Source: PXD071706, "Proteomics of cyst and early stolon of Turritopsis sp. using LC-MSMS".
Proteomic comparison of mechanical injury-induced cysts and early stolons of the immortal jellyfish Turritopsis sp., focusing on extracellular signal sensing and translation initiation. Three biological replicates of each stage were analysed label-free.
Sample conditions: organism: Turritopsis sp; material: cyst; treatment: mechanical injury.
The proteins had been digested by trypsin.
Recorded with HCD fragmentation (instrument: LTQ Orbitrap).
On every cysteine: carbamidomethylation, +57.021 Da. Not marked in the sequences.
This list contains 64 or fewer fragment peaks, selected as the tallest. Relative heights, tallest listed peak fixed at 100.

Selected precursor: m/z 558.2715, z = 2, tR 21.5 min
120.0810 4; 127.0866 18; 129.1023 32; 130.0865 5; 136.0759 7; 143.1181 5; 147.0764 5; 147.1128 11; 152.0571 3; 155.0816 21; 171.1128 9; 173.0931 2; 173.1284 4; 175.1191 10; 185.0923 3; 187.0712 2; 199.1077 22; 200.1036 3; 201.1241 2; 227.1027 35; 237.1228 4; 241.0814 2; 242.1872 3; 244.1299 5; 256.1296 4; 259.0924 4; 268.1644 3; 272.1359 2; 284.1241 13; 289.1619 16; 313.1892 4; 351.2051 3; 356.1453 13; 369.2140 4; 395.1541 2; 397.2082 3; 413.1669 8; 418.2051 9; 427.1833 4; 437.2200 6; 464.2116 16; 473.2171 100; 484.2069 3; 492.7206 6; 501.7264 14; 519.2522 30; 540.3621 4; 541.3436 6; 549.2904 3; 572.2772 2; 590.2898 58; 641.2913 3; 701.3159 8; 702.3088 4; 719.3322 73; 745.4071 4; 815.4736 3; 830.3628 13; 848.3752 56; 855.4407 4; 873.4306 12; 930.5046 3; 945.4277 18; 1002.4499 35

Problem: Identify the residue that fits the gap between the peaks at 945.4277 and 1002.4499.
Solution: The spacing of 57.0222 matches glycine (G), whose residue mass is 57.0215.

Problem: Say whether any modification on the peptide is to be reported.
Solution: No, none.

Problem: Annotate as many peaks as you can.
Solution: y1 (175.1191); y2 (289.1619); y3 (418.2051); y4 (519.2522); y5 (590.2898); y6 (719.3322); y7 (848.3752); y8 (945.4277); y8++ (473.2171); y9 (1002.4499); y9++ (501.7264); b2 (171.1128); b3 (268.1644); b4 (397.2082); y2-NH3 (272.1359); y5-H2O (572.2772); y6-H2O (701.3159); y6-NH3 (702.3088); y7-H2O (830.3628); y8-H2O++ (464.2116); y9-H2O++ (492.7206); a2 (143.1181); a4 (369.2140); internal GP-CO (127.0866); internal GP (155.0816); internal AT (173.0931); internal PE-CO (199.1077); internal PE (227.1027); internal EE-H2O (241.0814); internal EE (259.0924); internal GPE (284.1241); internal PEE (356.1453); internal GPEE (413.1669); internal PEEA (427.1833)

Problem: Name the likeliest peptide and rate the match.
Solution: LGPEEATENR (near certain)

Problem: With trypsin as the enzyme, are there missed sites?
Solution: Count: 0.